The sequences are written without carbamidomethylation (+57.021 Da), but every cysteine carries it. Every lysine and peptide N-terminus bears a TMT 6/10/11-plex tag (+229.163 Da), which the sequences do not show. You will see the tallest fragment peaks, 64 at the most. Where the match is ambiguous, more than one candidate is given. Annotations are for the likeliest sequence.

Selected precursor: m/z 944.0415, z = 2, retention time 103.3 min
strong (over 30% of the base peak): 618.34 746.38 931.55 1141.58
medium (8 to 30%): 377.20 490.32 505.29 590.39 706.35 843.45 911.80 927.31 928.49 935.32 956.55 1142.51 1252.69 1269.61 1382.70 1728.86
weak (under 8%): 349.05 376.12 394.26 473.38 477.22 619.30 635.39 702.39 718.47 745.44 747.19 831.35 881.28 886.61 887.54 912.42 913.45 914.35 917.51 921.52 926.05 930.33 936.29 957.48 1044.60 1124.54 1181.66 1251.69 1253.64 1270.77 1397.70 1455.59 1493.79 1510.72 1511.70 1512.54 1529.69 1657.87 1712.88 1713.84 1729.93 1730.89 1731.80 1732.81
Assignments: 376.12 is y1 +K, 490.32 is y2 +N, 619.30 is y3 +E, 706.35 is y4 +S, 931.55 is y6 +PQ, 1044.60 is y7 +L, 1141.58 is y8 +P, 1269.61 is y9 +Q, 635.39 is y9++, 1382.70 is y10 +I, 1510.72 is y11 +Q, 377.20 is b1 +F, 505.29 is b2 +Q, 618.34 is b3 +I, 746.38 is b4 +Q, 843.45 is b5 +P, 956.55 is b6 +L, 1181.66 is b8 +PQ, 1397.70 is b10 +SE, 913.45 is y6-H2O, 1124.54 is y8-NH3, 1252.69 is y9-NH3, 477.22 is a2, 590.39 is a3, 718.47 is a4, 928.49 is a6, 935.32 is p-H2O++, 747.19 is b4 isotope, 957.48 is b6 isotope, 1142.51 is y8 isotope, 1253.64 is y9-NH3 isotope, 1270.77 is y9 isotope
Match: FQIQPLPQSENK (confidence 99%)
Explained intensity: 80%
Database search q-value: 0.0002
Neutral mass: 1886.068 Da
Order not fixed by the main ion series: P7-Q8

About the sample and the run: The sample under study is from Homo sapiens. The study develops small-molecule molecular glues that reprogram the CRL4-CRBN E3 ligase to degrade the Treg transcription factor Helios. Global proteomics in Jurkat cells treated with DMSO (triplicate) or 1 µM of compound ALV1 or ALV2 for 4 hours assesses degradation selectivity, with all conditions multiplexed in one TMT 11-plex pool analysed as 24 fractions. The sample: run type: fraction series; strain: Jurkat; material: cells; health: T-cell acute lymphoblastic leukemia cell line; time: 4 hours; tmt channels: vehicle (DMSO) x3, ALV1 1 µM, ALV2 1 µM; fraction: 4. The proteins underwent trypsin digestion. How were the spectra acquired? On Orbitrap Fusion Lumos, using CID. Fragment masses are of low resolution, good to about 0.5 m/z.